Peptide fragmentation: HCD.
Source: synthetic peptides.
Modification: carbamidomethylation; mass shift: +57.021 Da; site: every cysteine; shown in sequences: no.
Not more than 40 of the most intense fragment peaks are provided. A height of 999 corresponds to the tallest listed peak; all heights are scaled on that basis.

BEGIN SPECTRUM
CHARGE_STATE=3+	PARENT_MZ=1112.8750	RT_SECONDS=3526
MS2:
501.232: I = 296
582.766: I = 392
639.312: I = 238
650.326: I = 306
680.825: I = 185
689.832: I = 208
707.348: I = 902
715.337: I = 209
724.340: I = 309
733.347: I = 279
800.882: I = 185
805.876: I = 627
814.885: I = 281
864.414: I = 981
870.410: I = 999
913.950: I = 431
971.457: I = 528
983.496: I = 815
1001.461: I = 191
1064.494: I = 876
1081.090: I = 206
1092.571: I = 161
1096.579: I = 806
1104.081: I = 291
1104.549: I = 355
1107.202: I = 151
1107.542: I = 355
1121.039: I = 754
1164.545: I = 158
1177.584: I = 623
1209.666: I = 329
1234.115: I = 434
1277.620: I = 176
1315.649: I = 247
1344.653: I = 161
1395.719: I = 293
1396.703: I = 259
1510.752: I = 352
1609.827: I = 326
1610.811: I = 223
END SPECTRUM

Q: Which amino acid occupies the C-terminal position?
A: It is arginine (R).

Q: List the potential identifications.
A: GQMRDLYHYITSYVVDGEIIIYGPAYSGR - 90%

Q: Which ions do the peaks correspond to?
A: 501.232 is b8 2+, 582.766 is b9 2+, 639.312 is b10 2+, 650.326 is y6, 680.825 is b11-H2O 2+, 689.832 is b11 2+, 707.348 is y7, 724.340 is b12-H2O 2+, 733.347 is b12 2+, 805.876 is b13-H2O 2+, 814.885 is b13 2+, 864.414 is b7, 870.410 is y8, 913.950 is b15 2+, 971.457 is b16 2+, 983.496 is y9, 1001.461 is b8, 1064.494 is b18 2+, 1096.579 is y10, 1107.202 is prec-NH3 3+, 1107.542 is prec-NH3 3+ isotope, 1121.039 is b19 2+, 1177.584 is b20 2+, 1209.666 is y11, 1234.115 is b21 2+, 1277.620 is b10, 1315.649 is b22 2+, 1395.719 is y13, 1510.752 is y14, 1609.827 is y15

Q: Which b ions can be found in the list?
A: b7, b8, b9, b10, b11, b12, b13, b15, b16, b18, b19, b20, b21 and b22.